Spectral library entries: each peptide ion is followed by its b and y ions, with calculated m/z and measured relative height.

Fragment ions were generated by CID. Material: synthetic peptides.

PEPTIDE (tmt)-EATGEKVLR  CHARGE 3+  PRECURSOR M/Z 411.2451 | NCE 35
175.119|0.29 = y1
258.187|0.14 = y4^2
288.203|0.39 = y2
322.708|0.02 = y5^2
351.219|0.22 = y6^2
359.213|0.13 = b1
387.271|1.00 = y3
401.743|0.16 = y7^2
423.232|0.02 = b6^2
430.250|0.18 = b2
437.261|0.12 = y8^2
472.766|0.28 = b7^2
515.366|0.43 = y4
529.308|0.21 = b8^2
531.298|0.26 = b3
588.319|0.31 = b4
644.409|0.04 = y5
701.430|0.07 = y6
717.362|0.46 = b5
802.478|0.01 = y7
845.457|0.04 = b6

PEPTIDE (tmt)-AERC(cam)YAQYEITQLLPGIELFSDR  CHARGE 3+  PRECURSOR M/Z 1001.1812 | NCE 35
377.178|0.03 = y3
430.250|0.01 = b2
490.745|0.01 = b6^2
517.269|0.04 = y9^2
524.246|0.02 = y4
554.774|0.02 = b7^2
573.811|0.02 = y10^2
586.351|0.01 = b3
636.306|0.04 = b8^2
637.330|0.05 = y5
694.383|0.01 = y12^2
700.827|0.18 = b9^2
744.906|0.01 = y13^2
757.369|0.21 = b10^2
766.373|0.06 = y6
801.448|0.01 = y14^2
807.893|0.14 = b11^2
865.970|0.03 = y15^2
871.922|0.76 = b12^2
879.457|0.04 = y7
909.445|0.03 = b5
928.464|0.99 = b13^2
936.479|0.12 = y8
947.501|0.05 = y16^2
980.482|0.07 = b6
985.006|0.34 = b14^2
1011.531|0.01 = y17^2
1033.531|1.00 = y9
1062.043|0.02 = b16^2
1108.541|0.04 = b7
1118.585|0.04 = b17^2
1128.581|0.03 = y19^2
1146.615|0.22 = y10
1183.107|0.02 = b18^2
1239.649|0.04 = b19^2
1259.699|0.11 = y11
1271.604|0.03 = b8
1286.647|0.02 = y21^2
1313.183|0.03 = b20^2
1356.699|0.01 = b21^2
1387.758|0.04 = y12
1400.647|0.06 = b9
1414.212|0.03 = b22^2
1488.806|0.05 = y13
1513.731|0.04 = b10
1601.890|0.01 = y14
1614.778|0.02 = b11
1855.921|0.01 = b13
1969.005|0.02 = b14

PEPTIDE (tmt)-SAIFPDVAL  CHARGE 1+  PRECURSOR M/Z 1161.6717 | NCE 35
388.239|0.16 = b2
501.323|0.44 = b3
514.287|0.03 = y5
648.392|0.89 = b4
661.356|0.06 = y6
745.445|0.02 = b5
860.472|1.00 = b6
959.540|0.65 = b7
1030.577|0.61 = b8

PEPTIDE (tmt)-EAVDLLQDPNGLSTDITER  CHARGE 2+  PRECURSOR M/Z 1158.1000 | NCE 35
359.213|0.02 = b1
430.250|0.04 = b2
518.293|0.07 = y4
529.318|0.06 = b3
644.345|0.27 = b4
757.429|0.11 = b5
821.400|0.05 = y7
870.513|0.12 = b6
934.484|0.01 = y8
991.505|0.03 = y9
998.572|0.09 = b7
1105.548|0.02 = y10
1113.599|0.84 = b8
1202.601|1.00 = y11
1317.628|0.07 = y12
1324.695|0.02 = b10
1445.687|0.04 = y13
1494.800|0.03 = b12
1558.771|0.05 = y14
1671.855|0.14 = y15
1786.882|0.05 = y16
1797.907|0.04 = b15
1910.991|0.01 = b16
1956.987|0.02 = y18

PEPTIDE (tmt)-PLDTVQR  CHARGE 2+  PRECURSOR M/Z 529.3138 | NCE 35
175.119|0.11 = y1
252.150|0.02 = y4^2
303.178|0.02 = y2
366.206|0.01 = y6^2
402.246|0.03 = y3
440.307|0.07 = b2
503.294|0.99 = y4
555.334|1.00 = b3
618.321|0.07 = y5
656.382|0.12 = b4
731.405|0.03 = y6
755.450|0.21 = b5
883.509|0.23 = b6

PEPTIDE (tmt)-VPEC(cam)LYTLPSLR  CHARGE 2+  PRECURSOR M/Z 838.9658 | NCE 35
329.239|0.28 = b1
472.288|0.08 = y4
555.334|0.04 = b3
585.372|0.03 = y5
674.850|0.04 = y11^2
686.420|0.05 = y6
715.365|0.03 = b4
828.449|0.02 = b5
849.483|0.06 = y7
962.567|0.03 = y8
991.512|0.03 = b6
1092.560|0.04 = b7
1122.598|0.09 = y9
1205.644|0.08 = b8
1251.640|0.02 = y10
1348.693|1.00 = y11
1502.813|0.02 = b11

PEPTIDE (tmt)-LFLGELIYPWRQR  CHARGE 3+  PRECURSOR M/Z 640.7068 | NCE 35
230.143|0.06 = y3^2
303.178|0.03 = y2
343.254|0.06 = b1
371.709|0.11 = y5^2
453.241|0.13 = y6^2
459.279|0.01 = y3
490.323|0.09 = b2
509.783|0.34 = y7^2
566.325|0.88 = y8^2
603.407|0.12 = b3
630.846|0.02 = y9^2
659.357|0.10 = y10^2
660.428|0.09 = b4
715.899|0.09 = y11^2
742.411|0.23 = y5
789.471|1.00 = b5
809.471|0.15 = b11^2
873.501|0.24 = b12^2
902.555|0.38 = b6
905.474|0.08 = y6
1015.639|0.25 = b7
1018.558|0.31 = y7
1178.702|0.04 = b8

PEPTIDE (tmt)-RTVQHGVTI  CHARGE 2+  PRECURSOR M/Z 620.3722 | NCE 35
233.150|0.02 = y2
357.727|0.02 = b4^2
377.216|0.02 = y7^2
386.271|0.02 = b1
426.256|0.18 = b5^2
454.767|0.70 = b6^2
487.319|0.02 = b2
504.301|1.00 = b7^2
526.298|0.09 = y5
554.825|0.24 = b8^2
586.387|0.04 = b3
714.446|0.14 = b4
753.425|0.01 = y7
851.505|0.06 = b5
854.473|0.02 = y8
908.526|0.02 = b6
1007.595|0.03 = b7